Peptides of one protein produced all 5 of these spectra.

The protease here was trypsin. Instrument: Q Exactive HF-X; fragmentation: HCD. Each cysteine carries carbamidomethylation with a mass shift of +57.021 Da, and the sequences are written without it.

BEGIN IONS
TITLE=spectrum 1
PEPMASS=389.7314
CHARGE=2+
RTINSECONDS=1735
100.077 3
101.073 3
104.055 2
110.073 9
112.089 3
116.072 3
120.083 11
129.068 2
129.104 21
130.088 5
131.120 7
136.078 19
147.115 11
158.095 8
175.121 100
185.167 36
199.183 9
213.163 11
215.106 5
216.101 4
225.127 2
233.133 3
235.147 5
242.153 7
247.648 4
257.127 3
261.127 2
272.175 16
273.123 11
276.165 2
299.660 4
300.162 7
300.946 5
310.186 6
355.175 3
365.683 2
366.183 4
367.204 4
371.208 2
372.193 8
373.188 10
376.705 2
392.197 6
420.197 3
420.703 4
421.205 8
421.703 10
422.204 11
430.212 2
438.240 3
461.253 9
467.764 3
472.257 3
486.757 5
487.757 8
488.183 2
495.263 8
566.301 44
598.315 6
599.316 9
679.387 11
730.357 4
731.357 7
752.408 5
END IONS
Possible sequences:
* VLAGAGYK	0.99
Marked peaks: y1-H2O+ (129.104), y1-NH3+ (130.088), imm. Y (136.078), y1+ (147.115), a2+ (185.167), b2+ (213.163), internal-LAG (242.153), internal-AGAG (257.127), y3+ (367.204), y4+ (438.240), y5+ (495.263), y6+ (566.301), y7+ (679.387)

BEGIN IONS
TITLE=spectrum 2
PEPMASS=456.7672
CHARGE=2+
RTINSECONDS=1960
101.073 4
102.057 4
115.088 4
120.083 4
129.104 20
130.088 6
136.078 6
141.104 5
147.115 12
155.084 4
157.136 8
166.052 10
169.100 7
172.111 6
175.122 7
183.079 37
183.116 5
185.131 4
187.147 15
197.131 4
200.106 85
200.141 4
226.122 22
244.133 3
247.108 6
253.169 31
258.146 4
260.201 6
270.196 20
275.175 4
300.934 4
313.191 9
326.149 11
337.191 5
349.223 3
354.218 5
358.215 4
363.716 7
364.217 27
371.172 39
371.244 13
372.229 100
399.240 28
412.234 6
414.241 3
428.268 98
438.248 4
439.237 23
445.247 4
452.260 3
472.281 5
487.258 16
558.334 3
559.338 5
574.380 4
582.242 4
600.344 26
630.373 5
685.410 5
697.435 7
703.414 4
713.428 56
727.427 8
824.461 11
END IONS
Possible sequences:
* AQILDPQK	0.99
Marked peaks: imm. Q (101.073), y1-H2O+ (129.104), y1-NH3+ (130.088), y1+ (147.115), a2+ (172.111), b2-NH3+ (183.079), b2+ (200.106), internal-PQ (226.122), y4++ (244.133), y2-NH3+ (258.146), y2+ (275.175), b3+ (313.191), y3-H2O+ (354.218), y3+ (372.229), y4+ (487.258), y5+ (600.344), y6+ (713.428), y7-NH3+ (824.461)

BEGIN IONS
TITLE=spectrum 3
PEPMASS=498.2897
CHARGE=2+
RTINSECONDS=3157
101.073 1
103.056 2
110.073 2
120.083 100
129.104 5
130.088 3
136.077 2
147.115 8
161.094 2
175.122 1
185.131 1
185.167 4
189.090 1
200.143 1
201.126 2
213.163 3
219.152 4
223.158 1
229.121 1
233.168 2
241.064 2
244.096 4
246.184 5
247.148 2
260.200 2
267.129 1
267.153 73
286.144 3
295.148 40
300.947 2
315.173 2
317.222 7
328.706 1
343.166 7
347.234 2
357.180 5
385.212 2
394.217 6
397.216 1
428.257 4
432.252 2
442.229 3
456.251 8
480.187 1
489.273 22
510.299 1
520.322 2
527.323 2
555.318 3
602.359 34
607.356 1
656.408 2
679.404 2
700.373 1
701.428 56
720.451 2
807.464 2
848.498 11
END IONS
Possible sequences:
* FFVIGDAVK	0.99
Marked peaks: imm. F (120.083), y1-H2O+ (129.104), y1-NH3+ (130.088), y1+ (147.115), internal-VI-CO (185.167), internal-VI (213.163), internal-FV-CO (219.152), internal-GDA (244.096), y2+ (246.184), internal-FV (247.148), a2+ (267.153), internal-IGD (286.144), b2+ (295.148), y3+ (317.222), internal-GDAV (343.166), internal-IGDA (357.180), internal-VIGD (385.212), b3+ (394.217), y4+ (432.252), y5+ (489.273), y6+ (602.359), y7+ (701.428), y8+ (848.498)

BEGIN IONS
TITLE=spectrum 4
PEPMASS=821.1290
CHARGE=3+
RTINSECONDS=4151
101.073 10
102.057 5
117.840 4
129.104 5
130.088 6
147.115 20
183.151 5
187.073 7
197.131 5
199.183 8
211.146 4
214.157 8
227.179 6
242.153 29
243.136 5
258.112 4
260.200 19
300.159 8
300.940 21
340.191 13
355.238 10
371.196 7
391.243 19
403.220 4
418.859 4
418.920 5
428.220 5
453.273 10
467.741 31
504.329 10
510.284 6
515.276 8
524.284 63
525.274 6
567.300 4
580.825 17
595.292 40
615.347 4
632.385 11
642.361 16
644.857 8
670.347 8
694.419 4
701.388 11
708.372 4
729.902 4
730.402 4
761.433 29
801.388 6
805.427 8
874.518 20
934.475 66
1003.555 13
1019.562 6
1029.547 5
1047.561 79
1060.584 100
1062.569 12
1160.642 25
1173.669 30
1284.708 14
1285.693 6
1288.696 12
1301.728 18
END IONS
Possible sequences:
* GTDHLAPLELIQLGEIEQLMLK	0.99
Marked peaks: imm. Q (101.073), imm. E (102.057), y1-H2O+ (129.104), y1-NH3+ (130.088), y1+ (147.115), internal-PL-CO (183.151), internal-GE (187.073), internal-LI-CO (199.183), internal-PL (211.146), internal-IQ-CO (214.157), internal-LI (227.179), internal-IQ (242.153), internal-LE (243.136), internal-EQ (258.112), y2+ (260.200), internal-LGE (300.159), internal-PLE (340.191), internal-LIQ (355.238), internal-IEQ (371.196), y3+ (391.243), b8++ (403.220), internal-QLGE (428.220), internal-PLEL (453.273), b9++ (467.741), y4+ (504.329), b10-H2O++ (515.276), b10++ (524.284), b11++ (580.825), b6+ (595.292), y5+ (632.385), y11-H2O++ (642.361), b12++ (644.857), internal-PLELIQ (694.419), y6+ (761.433), b8+ (805.427), y7+ (874.518), b9+ (934.475), y8+ (1003.555), a10+ (1019.562), b10-H2O+ (1029.547), b10+ (1047.561), y9+ (1060.584), b11+ (1160.642), y10+ (1173.669), y11-NH3+ (1284.708), b12+ (1288.696), y11+ (1301.728)

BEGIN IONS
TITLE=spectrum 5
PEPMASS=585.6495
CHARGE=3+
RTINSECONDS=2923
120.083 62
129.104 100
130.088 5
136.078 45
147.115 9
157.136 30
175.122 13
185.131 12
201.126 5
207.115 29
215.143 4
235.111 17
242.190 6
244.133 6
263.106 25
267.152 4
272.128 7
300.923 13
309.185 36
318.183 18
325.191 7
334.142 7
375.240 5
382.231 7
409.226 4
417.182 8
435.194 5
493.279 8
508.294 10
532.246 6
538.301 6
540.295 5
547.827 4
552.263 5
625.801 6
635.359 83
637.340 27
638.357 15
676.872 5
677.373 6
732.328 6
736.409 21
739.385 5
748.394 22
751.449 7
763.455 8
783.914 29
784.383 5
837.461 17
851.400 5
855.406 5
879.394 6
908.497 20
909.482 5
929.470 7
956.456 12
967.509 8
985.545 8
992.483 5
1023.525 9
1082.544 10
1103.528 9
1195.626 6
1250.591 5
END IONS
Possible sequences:
* (-17.03)-QYKEEAFLKPYSLR	0.99
Marked peaks: imm. F (120.083), imm. Y (136.078), y1+ (175.122), y5++ (318.183), y3+ (375.240), y6++ (382.231), b4+ (532.246), y4+ (538.301), y9++ (547.827), y5+ (635.359), y11++ (676.872), y11++ 13C (677.373), b6+ (732.328), y6+ (763.455), a7+ (851.400), b7+ (879.394), b8+ (992.483)
Looks chimeric with: FDATVEVAYR (2+, m/z 585.80): b2+ (263.106), b3+ (334.142), y3+ (409.226), b4+ (435.194), y4+ (508.294), y5+ (637.340), y6+ (736.409), y7+ (837.461), y8+ (908.497), y9+ (1023.525)

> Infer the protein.
Glutathione biosynthesis bifunctional protein GshAB (gshAB, A0AAW9KDN7, Carnobacterium maltaromaticum).

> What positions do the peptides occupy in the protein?
AQILDPQK (380-387), QYKEEAFLKPYSLR (413-426), VLAGAGYK (496-503), FFVIGDAVK (580-588), GTDHLAPLELIQLGEIEQLMLK (620-641).

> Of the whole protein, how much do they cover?
Together they cover 61 out of 758 residues (8%).